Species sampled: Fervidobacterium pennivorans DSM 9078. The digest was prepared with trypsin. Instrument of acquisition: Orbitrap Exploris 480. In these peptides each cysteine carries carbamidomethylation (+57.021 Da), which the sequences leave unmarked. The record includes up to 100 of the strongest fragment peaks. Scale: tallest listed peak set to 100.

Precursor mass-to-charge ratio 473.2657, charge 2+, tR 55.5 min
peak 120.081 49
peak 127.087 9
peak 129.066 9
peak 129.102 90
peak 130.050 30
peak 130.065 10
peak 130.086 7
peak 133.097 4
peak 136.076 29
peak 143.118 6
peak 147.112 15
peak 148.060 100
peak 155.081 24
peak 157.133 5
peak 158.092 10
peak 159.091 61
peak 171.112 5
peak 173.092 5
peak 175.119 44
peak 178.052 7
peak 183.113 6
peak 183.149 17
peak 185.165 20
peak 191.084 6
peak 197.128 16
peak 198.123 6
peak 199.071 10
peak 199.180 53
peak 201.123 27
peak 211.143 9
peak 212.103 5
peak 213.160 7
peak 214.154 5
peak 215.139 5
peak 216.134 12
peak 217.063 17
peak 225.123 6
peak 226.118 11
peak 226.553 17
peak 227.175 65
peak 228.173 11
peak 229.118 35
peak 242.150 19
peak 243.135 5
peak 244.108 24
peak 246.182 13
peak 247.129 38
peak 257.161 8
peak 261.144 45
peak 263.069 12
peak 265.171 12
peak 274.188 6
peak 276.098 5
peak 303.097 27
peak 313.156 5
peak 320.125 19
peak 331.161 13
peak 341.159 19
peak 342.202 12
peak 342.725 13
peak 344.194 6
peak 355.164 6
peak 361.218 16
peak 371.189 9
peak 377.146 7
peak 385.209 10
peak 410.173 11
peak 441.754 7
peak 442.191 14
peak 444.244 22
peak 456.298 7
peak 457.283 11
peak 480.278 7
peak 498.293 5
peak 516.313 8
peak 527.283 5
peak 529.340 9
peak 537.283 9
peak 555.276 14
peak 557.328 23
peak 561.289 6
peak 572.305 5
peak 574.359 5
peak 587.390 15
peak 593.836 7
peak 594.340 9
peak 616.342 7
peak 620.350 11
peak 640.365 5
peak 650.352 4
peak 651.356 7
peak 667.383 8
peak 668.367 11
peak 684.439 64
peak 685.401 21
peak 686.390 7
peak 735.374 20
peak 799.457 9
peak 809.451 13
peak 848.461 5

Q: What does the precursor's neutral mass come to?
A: First m/z − 1.00728, then × 2: 944.517 Da.

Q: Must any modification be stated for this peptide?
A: None.

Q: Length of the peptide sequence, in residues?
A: The peptide is 8 residues long.

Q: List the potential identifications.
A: {"SKDLLQLE": 0.99}

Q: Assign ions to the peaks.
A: 148.060 is y1, 261.144 is y2, 130.050 is y1-H2O, 557.328 is b5, 444.244 is b4, 331.161 is b3, 216.134 is b2, 668.367 is b6-NH3, 371.189 is y3-H2O, 667.383 is b6-H2O, 198.123 is b2-H2O, 243.135 is y2-H2O

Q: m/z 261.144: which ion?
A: The ion observed at m/z 261.144 is y2. It represents the last 2 residues (LE), charge 1+.

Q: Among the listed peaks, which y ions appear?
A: y1 and y2.

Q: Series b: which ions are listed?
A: b2, b3, b4 and b5.